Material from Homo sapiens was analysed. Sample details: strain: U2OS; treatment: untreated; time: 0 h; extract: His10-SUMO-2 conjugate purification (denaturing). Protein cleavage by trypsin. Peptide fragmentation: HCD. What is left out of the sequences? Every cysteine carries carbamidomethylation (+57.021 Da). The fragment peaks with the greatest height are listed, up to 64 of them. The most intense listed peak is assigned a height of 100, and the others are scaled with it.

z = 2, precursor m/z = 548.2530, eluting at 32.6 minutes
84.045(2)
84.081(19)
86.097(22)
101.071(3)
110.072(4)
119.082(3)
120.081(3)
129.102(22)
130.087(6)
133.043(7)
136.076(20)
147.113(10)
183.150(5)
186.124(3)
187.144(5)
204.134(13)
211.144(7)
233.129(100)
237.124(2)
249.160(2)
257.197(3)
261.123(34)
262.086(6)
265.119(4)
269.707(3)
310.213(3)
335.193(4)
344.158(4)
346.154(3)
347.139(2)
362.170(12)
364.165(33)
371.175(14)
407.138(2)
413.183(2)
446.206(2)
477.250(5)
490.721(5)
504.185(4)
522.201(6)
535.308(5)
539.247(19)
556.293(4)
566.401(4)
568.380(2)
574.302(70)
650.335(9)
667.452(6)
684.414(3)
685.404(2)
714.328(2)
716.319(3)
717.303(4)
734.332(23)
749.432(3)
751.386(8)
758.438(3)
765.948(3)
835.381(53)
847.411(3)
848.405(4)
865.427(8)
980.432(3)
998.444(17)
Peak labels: 84.081 is imm K-NH3 | 86.097 is imm L/I | 129.102 is y1-H2O | 130.087 is y1-NH3 | 133.043 is imm C(cam) | 136.076 is imm Y | 147.113 is y1 | 183.150 is int. PL-CO | 186.124 is y2-H2O | 204.134 is y2 | 211.144 is int. PL | 233.129 is a2 | 237.124 is int. YT-CO | 261.123 is b2 | 262.086 is int. TC | 265.119 is int. YT | 344.158 is b3-H2O | 346.154 is y3-H2O | 347.139 is y3-NH3 | 362.170 is b3 | 364.165 is y3 | 371.175 is int. CPL | 477.250 is y4 | 490.721 is y8-H2O²⁺ | 522.201 is b4 | 539.247 is precursor-H2O²⁺ | 574.302 is y5 | 714.328 is b6-H2O | 717.303 is y6-NH3 | 734.332 is y6 | 835.381 is y7 | 980.432 is y8-H2O | 998.444 is y8
Best candidate: PYTCPLCGK 99%
Mods: only the fixed ones | Elemental formula: C47H74N12O14S2 | Monoisotopic mass: 1094.4889 Da | Organism: Homo sapiens | Stretches of unproven order: none